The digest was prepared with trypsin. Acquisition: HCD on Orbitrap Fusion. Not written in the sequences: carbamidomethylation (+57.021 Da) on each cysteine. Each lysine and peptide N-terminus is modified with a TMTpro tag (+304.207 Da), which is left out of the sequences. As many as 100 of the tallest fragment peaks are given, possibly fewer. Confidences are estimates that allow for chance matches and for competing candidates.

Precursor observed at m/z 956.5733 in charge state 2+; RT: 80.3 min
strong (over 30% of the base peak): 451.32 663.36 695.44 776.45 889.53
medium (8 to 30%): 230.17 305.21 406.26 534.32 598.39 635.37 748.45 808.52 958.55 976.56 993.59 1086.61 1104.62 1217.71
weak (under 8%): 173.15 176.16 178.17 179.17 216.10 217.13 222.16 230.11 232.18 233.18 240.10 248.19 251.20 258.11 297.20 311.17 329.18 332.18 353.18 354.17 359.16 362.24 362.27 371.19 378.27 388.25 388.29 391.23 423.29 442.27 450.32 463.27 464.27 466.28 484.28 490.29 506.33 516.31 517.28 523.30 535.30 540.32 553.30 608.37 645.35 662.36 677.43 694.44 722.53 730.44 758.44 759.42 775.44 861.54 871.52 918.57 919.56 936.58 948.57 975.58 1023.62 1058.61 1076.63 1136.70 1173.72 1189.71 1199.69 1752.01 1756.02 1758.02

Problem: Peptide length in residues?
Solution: Residue count: 11.

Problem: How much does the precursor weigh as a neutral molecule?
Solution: Using (m/z − 1.00728) × 2, the mass is 1911.132 Da.

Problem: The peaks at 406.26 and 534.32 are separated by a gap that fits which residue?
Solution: The difference is 128.06, which corresponds to glutamine (Q), residue mass 128.06.

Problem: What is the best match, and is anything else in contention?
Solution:
1. TQEILSQLPFK	0.99

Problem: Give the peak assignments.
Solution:
y1: 451.32
y2: 598.39
y3: 695.44
y4: 808.52
y5: 936.58
y6: 1023.62
y7: 1136.70
b1: 406.26
b2: 534.32
b3: 663.36
b4: 776.45
b5: 889.53
b6: 976.56
b7: 1104.62
b8: 1217.71
y3-H2O: 677.43
y5-NH3: 919.56
b2-H2O: 516.31
b3-H2O: 645.35
b4-H2O: 758.44
b4-NH3: 759.42
b5-H2O: 871.52
b6-H2O: 958.55
b7-H2O: 1086.61
b8-H2O: 1199.69
a1: 378.27
a2: 506.33
a3: 635.37
a4: 748.45
a5: 861.54
a6: 948.57
a7: 1076.63
a8: 1189.71
internal SQ: 216.10
internal QE-CO: 230.11
internal QE-H2O: 240.10
internal QE: 258.11
internal LSQ-H2O: 311.17
internal LSQ: 329.18
internal QEI-H2O: 353.18
internal QEI: 371.19
internal ILSQ: 442.27
internal QEIL: 484.28
cleaved tag: 305.21

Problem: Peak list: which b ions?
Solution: b1, b2, b3, b4, b5, b6, b7 and b8.

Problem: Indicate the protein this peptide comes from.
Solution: Glutaredoxin-1 (Glrx, Q9ESH6), residues 29 to 39; it is shared, with other genes numbering 1.

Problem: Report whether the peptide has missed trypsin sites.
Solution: No missed cleavages.